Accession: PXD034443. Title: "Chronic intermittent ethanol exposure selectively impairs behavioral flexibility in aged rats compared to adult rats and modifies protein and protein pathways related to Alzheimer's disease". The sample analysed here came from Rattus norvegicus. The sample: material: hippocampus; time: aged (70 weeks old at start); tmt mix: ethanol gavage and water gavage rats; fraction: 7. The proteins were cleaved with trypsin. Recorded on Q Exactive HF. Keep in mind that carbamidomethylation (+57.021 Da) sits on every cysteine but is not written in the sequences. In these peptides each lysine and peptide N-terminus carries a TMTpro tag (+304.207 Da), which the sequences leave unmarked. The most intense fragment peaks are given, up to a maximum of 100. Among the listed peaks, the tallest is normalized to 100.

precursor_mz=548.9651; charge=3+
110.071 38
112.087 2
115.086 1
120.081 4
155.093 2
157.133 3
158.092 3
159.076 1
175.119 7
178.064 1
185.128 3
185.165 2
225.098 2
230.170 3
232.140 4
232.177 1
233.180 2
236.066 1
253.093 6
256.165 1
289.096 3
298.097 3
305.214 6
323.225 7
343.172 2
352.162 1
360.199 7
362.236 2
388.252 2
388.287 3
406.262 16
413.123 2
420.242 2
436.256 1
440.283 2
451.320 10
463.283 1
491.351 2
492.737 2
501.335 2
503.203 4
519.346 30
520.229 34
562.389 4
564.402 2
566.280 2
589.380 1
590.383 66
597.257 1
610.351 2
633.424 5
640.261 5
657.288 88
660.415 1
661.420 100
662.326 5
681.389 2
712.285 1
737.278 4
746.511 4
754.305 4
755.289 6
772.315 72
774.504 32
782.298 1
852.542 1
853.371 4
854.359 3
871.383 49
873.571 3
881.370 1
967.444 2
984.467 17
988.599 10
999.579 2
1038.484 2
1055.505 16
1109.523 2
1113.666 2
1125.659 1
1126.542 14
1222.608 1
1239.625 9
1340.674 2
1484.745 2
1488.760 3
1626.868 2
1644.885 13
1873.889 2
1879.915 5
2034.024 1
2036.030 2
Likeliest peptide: TLAALVDHCQGR
Estimated confidence: 0.99
Runners-up: none in contention
Modifications: only the fixed ones
Molecular formula: C63[13C]7H118N20[15N]2O21S
Explained intensity: 88%
Source protein: Tubulin gamma complex component 3 (Tubgcp3, A0A8I6GLP6)
Residues: 408-419
Neutral mass: 1643.873 Da
Order not fixed by the main ion series: none
Identified fragments: 110.071 = H immonium, 112.087 = R-NH3 immonium, 157.133 = int. LA-CO, 158.092 = y1-NH3, 175.119 = y1, 185.128 = int. LA, 225.098 = int. DH-CO, 232.140 = y2, 253.093 = int. DH, 256.165 = int. LAA, 289.096 = int. CQ, 298.097 = int. HC, 305.214 = cleaved tag, 343.172 = y3-NH3, 352.162 = int. VDH, 360.199 = y3, 406.262 = b1, 413.123 = int. DHC, 491.351 = a2, 492.737 = y8^2, 501.335 = b2-H2O, 503.203 = y4-NH3, 519.346 = b2, 520.229 = y4, 562.389 = a3, 590.383 = b3, 633.424 = a4, 640.261 = y5-NH3, 657.288 = y5, 661.420 = b4, 746.511 = a5, 754.305 = y6-H2O, 755.289 = y6-NH3, 772.315 = y6, 774.504 = b5, 853.371 = y7-H2O, 854.359 = y7-NH3, 871.383 = y7, 873.571 = b6, 967.444 = y8-NH3, 984.467 = y8, 988.599 = b7, 1038.484 = y9-NH3, 1055.505 = y9, 1109.523 = y10-NH3, 1125.659 = b8, 1126.542 = y10, 1222.608 = y11-NH3, 1239.625 = y11, 1644.885 = prec